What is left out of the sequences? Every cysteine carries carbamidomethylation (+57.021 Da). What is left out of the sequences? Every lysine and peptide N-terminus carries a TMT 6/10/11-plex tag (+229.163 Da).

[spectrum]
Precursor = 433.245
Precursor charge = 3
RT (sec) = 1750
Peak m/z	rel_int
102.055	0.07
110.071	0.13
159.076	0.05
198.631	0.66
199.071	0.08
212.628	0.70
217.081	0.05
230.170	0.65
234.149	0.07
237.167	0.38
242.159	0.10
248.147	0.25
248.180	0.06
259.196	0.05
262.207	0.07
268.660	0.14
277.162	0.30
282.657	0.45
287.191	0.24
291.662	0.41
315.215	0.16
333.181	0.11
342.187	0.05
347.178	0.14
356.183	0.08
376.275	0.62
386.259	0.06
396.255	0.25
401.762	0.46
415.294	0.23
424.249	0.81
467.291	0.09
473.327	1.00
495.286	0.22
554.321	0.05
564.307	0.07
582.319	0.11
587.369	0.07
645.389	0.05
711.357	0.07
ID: QHSGEGPK
P(correct): 75%
Peak identities: y2 at 473.327 | intact tag at 230.170 | y1 at 376.275 | b3-18^2 at 282.657 | b3^2 at 291.662 | y2^2 at 237.167 | b2^2 at 248.147 | b2 at 495.286 | immonium H at 110.071 | b3 at 582.319 | a2 at 467.291 | immonium E at 102.055 | b3-18 at 564.307 | a3 at 554.321

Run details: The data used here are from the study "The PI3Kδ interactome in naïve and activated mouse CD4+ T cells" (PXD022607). Sample species: Mus musculus. Sample details: material: CD4+ T cell blasts; extract: streptavidin affinity purification; mixed: p110δ-AviTag vs control pull-down, unstimulated vs TCR-stimulated. Protein cleavage by trypsin. Instrument = Q Exactive Plus; fragmentation = HCD.